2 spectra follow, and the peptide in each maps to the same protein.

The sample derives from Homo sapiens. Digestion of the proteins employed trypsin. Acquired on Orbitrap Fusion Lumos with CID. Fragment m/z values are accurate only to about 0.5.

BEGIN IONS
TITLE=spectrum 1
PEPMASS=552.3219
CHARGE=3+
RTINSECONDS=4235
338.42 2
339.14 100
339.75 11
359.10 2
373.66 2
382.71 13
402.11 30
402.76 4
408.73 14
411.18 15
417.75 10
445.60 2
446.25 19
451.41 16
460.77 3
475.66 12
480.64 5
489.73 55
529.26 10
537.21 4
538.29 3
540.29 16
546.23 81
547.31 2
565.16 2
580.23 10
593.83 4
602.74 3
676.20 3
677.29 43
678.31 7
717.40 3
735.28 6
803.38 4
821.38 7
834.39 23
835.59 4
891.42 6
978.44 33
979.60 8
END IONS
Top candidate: (+304.21)-LESTVGSPEK(+304.21) - 99%
Assigned peaks: 339.14: y_3^2 | 382.71: y_4^2 | 402.11: y_5-H2O^2 | 408.73: b_5-H2O^2 | 411.18: y_5^2 | 417.75: b_5^2 | 446.25: b_6^2 | 460.77: y_6^2 | 480.64: b_7-H2O^2 | 489.73: b_7^2 | 529.26: b_2-H2O or b_8-H2O^2 | 546.23: precursor-H2O^3 | 580.23: y_2 | 593.83: b_9-H2O^2 | 602.74: b_9^2 | 677.29: y_3 | 678.31: y_3 M+1 | 717.40: b_4-H2O | 735.28: b_4 | 803.38: y_5-H2O | 821.38: y_5 | 834.39: b_5 | 835.59: b_5 M+1 | 891.42: b_6 | 978.44: b_7 | 979.60: b_7 M+1

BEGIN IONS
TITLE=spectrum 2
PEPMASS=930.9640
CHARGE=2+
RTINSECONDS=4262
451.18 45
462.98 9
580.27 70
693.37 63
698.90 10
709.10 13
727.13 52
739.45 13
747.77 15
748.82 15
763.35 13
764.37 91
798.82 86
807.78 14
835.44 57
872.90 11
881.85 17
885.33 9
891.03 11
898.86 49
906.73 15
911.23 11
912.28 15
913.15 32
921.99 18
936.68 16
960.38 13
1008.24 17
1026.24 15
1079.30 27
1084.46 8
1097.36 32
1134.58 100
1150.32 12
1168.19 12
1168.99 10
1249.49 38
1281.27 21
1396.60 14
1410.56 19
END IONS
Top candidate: TYAEM(+15.99)DPTTAALEK(+304.21) - 99%
Assigned peaks: 451.18: y_1 | 580.27: y_2 | 693.37: y_3 | 698.90: y_10^2 | 709.10: b_6-H2O | 727.13: b_6 | 763.35: y_11^2 | 764.37: y_4 | 798.82: y_12^2 | 835.44: y_5 | 921.99: precursor-H2O^2 | 1008.24: b_9-H2O | 1026.24: b_9 | 1079.30: b_10-H2O | 1097.36: b_10 | 1134.58: y_8 | 1150.32: b_11-H2O | 1249.49: y_9 | 1396.60: y_10 | 1410.56: b_13

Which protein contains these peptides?
Histone acetyltransferase KAT8 (KAT8, Q9H7Z6).

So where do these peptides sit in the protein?
TYAEMDPTTAALEK (155-168), LESTVGSPEK (342-351).

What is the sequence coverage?
The coverage comes to 24 of 458 residues, or 5%.